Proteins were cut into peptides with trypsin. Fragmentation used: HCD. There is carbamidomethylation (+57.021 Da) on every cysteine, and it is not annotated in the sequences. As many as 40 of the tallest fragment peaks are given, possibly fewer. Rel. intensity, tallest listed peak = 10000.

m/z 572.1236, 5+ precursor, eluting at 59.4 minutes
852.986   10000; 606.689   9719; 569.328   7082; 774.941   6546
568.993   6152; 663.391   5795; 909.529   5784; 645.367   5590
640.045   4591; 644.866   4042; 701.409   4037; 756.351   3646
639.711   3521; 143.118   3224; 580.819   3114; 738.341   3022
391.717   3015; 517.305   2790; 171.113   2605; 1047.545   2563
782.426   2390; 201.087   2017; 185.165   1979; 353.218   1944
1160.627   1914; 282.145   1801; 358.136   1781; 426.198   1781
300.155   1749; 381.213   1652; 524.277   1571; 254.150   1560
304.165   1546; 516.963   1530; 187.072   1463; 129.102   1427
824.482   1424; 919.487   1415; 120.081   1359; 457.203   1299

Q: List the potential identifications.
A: EAVVGENGLAVIGVFLKLGAHHQTLQR
Conf.: very strong, 99%

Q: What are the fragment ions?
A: 517.305 y4; 645.367 y5 +Q; 782.426 y6 +H; 391.717 y6²⁺; 919.487 y7 +H; 1047.545 y9 +GA; 524.277 y9²⁺; 1160.627 y10 +L; 580.819 y10²⁺; 644.866 y11²⁺ +K; 701.409 y12²⁺ +L; 774.941 y13²⁺ +F; 516.963 y13³⁺; 824.482 y14²⁺ +V; 852.986 y15²⁺ +G; 568.993 y15³⁺; 909.529 y16²⁺ +I; 606.689 y16³⁺; 639.711 y17³⁺ +V; 663.391 y18³⁺ +A; 201.087 b2 +EA; 300.155 b3 +V; 756.351 b8; 282.145 b3-H2O; 381.213 b4-H2O; 738.341 b8-H2O; 143.118 internal AV-CO; 171.113 internal AV; 187.072 internal GE; 304.165 internal GVF; 358.136 internal GENG; 120.081 immonium F; 569.328 y15³⁺ iso1; 640.045 y17³⁺ iso1

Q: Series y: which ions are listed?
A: y4, y5, y6, y7, y9, y10, y11, y12, y13, y14, y15, y16, y17 and y18.

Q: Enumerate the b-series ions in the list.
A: b2, b3 and b8.

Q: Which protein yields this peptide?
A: Carbonic anhydrase 5A, mitochondrial (CA5A, P35218), residues 169 to 195.